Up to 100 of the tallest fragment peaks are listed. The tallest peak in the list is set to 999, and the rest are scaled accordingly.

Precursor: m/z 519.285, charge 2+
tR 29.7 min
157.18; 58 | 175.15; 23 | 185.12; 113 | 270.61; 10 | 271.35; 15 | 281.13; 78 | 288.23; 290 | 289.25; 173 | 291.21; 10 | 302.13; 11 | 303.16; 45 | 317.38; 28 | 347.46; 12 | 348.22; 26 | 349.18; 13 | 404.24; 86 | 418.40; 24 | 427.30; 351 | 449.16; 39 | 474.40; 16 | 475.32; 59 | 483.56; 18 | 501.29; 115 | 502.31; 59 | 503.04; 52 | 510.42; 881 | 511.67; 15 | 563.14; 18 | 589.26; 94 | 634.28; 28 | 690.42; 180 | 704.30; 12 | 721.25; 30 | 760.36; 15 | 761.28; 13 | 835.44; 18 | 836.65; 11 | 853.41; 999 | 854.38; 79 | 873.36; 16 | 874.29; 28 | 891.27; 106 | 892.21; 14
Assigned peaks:
* 157.18 = a2
* 185.12 = b2
* 317.38 = y3
* 348.22 = b3
* 404.24 = y4
* 418.40 = y8-H2O^2
* 427.30 = y8^2
* 449.16 = b4
* 475.32 = y5
* 510.42 = p-H2O^2
* 589.26 = y6
* 634.28 = b6
* 690.42 = y7
* 721.25 = b7
* 853.41 = y8
* 854.38 = y8 isotope
* 874.29 = b9-NH3
* 891.27 = b9
* 892.21 = b9 isotope
Top candidate: AIYTNASGLK
Reliability: high
Close rivals: none close
PTMs: none
Chemical formula: C46H76N12O15
Monoisotopic mass: 1036.5553 Da
Explained intensity: 75%
Measured neutral mass: 1036.555 Da
Specificity: one end was not made by the enzyme
Residues the ladder does not order: A1-I2, G8-L9

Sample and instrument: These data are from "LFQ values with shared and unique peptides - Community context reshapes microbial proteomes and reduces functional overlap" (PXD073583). Synthetic consortia of gut-derived bacteria were grown as single cultures, pairwise cultures and four-member communities in YCFA medium with wheat straw fiber or fructose as the carbon source. Proteomes of cell pellets and supernatants were profiled to test how community partners, versus carbon source, shape each species' protein abundance and functional overlap. Recorded for this sample: medium: YCFA medium. Digestion of the proteins employed trypsin. Fragment ions were generated by CID. Fragment masses are of low resolution, good to about 0.5 m/z.